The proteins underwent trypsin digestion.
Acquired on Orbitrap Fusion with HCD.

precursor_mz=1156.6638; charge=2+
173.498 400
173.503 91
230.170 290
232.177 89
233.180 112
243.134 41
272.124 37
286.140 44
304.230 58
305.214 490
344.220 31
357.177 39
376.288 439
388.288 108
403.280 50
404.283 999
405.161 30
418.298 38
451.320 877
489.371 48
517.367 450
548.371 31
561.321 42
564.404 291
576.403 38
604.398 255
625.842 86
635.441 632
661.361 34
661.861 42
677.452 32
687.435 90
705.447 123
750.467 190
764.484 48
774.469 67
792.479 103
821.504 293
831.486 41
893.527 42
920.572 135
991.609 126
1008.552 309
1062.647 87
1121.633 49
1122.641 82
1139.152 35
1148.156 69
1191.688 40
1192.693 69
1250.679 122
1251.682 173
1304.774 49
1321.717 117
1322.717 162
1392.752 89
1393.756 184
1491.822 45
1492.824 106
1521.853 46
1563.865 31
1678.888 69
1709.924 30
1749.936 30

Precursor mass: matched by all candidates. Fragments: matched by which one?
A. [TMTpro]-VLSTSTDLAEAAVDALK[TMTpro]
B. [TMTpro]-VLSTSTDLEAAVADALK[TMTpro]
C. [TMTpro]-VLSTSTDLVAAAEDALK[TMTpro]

B fits best.

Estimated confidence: very high, 99%
Peak identities: y1 (451.32); y2 (564.40); y3 (635.44); y4 (750.47); y5 (821.50); y6 (920.57); y7 (991.61); y8 (1062.65); y9 (1191.69); y10 (1304.77); b1 (404.28); b2 (517.37); b3 (604.40); b4 (705.45); b5 (792.48); b6 (893.53); b7 (1008.55); b8 (1121.63); b9 (1250.68); b10 (1321.72); b11 (1392.75); b12 (1491.82); b4-H2O (687.44); b5-H2O (774.47); a1 (376.29); a2 (489.37); a3 (576.40); a4 (677.45); a5 (764.48); parent-NH3++ (1148.16); LE internal (243.13); EAA internal (272.12); VAD internal (286.14); AVAD internal (357.18); TSTD internal (405.16); tag ion (305.21); b9 M+1 (1251.68); b10 M+1 (1322.72)